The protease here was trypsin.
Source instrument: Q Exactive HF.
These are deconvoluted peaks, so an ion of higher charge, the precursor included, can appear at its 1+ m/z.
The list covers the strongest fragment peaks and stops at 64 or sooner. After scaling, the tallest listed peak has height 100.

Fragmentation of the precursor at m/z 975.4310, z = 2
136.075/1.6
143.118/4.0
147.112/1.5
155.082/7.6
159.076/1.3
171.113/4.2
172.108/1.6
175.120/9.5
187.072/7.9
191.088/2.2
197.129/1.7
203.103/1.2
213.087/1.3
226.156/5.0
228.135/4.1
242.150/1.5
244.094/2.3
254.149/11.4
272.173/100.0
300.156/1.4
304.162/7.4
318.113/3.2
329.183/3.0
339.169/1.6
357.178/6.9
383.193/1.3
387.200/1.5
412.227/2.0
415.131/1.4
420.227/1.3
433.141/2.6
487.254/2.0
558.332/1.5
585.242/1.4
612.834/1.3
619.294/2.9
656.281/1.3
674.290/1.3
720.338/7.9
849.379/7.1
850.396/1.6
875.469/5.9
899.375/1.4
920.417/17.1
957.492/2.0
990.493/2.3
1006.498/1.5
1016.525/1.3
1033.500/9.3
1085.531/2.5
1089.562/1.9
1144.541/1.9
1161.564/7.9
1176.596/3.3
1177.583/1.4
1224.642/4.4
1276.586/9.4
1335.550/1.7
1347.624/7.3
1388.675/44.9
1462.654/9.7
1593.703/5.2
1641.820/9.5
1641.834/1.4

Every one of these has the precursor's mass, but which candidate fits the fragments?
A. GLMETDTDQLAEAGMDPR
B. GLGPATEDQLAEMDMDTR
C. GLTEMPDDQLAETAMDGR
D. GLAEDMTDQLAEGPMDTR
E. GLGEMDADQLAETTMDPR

E. Matched b and y fragment ions: 4 for A, 3 for B, 2 for C, 4 for D and 17 for E.

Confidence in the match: 0.99
Labelled peaks:
mz,ion
272.173,y(2)+
920.417,y(8)+
1462.654,y(13)+
175.120,y(1)+
1276.586,y(11)+
1033.500,y(9)+
1161.564,y(10)+
720.338,y(6)+
187.072,GE internal
1347.624,y(12)+
849.379,y(7)+
357.178,b(4)+
1593.703,y(14)+
171.113,b(2)+
228.135,b(3)+
143.118,a(2)+
318.113,GEM internal
329.183,a(4)+
619.294,y(5)+
433.141,GEMD internal
244.094,DQ internal
1144.541,y(10)-NH3+
339.169,b(4)-H2O+
242.150,QL internal
387.200,y(3)+
585.242,b(6)-H2O+
300.156,LGE internal
213.087,DP internal
674.290,b(7)+
159.076,GE-CO internal
203.103,TT internal